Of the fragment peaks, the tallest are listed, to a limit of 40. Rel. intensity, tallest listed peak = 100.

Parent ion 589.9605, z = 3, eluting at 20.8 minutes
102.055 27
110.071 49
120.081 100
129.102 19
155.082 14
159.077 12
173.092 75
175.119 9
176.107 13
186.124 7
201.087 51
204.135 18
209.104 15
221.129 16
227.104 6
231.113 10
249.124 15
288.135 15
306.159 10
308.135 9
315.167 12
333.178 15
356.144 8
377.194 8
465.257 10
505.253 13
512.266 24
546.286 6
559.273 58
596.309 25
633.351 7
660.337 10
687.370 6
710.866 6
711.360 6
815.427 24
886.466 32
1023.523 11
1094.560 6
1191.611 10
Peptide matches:
1. AEFTGAPAHAGAKPEEGK (99%)
Matched intensity: 89%
Cleavages seen: 12 of 17
Observed mass: 1766.860 Da
Assignments:
ion	m/z
y2	204.135
y3	333.178
y5	559.273
y6	687.370
y8	815.427
y9	886.466
y10	1023.523
y10^2+	512.266
y11	1094.560
y12	1191.611
y12^2+	596.309
y14^2+	660.337
y15^2+	710.866
b2	201.087
y1-18	129.102
y2-18	186.124
y3-18	315.167
a2	173.092
internal-TG	159.077
internal-AH	209.104
internal-FT-28	221.129
internal-PE	227.104
internal-FT-18	231.113
internal-FT	249.124
internal-PAH	306.159
internal-PEE	356.144
internal-APAH	377.194
internal-PAHAGA	505.253
imm E	102.055
imm H	110.071
imm F	120.081

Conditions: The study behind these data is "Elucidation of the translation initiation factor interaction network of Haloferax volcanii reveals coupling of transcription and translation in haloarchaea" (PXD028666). The sample derives from Haloferax volcanii. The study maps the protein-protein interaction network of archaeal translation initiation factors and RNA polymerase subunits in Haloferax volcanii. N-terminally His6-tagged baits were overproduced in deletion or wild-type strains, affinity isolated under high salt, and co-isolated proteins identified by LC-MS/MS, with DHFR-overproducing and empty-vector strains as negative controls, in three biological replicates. Sample conditions: material: cytoplasmic extract, nickel affinity eluate; extract: His6-tag co-affinity isolation, tryptic digest. Digestion protease: trypsin. Instrument used: LTQ Orbitrap Velos. Fragmentation used: HCD.